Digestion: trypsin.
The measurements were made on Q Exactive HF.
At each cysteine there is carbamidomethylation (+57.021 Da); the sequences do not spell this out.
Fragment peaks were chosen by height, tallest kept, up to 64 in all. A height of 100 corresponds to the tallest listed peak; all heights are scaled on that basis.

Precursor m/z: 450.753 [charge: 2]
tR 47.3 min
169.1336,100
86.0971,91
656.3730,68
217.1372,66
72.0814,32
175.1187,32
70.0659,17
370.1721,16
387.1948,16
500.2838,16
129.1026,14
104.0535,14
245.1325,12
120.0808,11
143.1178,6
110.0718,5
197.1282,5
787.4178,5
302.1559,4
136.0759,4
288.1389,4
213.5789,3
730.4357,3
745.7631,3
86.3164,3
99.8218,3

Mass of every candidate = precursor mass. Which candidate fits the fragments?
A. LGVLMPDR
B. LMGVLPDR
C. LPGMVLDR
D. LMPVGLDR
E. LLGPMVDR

B; LMGVLPDR. Matches (b and y ions) = 3 for A, 7 for B, 2 for C, 4 for D and 2 for E.

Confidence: high
What each peak is:
| m/z | ion |
|---|---|
| 70.0659 | P immonium |
| 72.0814 | V immonium |
| 86.0971 | L/I immonium |
| 104.0535 | M immonium |
| 175.1187 | y1 |
| 217.1372 | a2 |
| 245.1325 | b2 |
| 288.1389 | int(MGV) |
| 302.1559 | b3 |
| 370.1721 | y3-NH3 |
| 387.1948 | y3 |
| 500.2838 | y4 |
| 656.3730 | y6 |
| 787.4178 | y7 |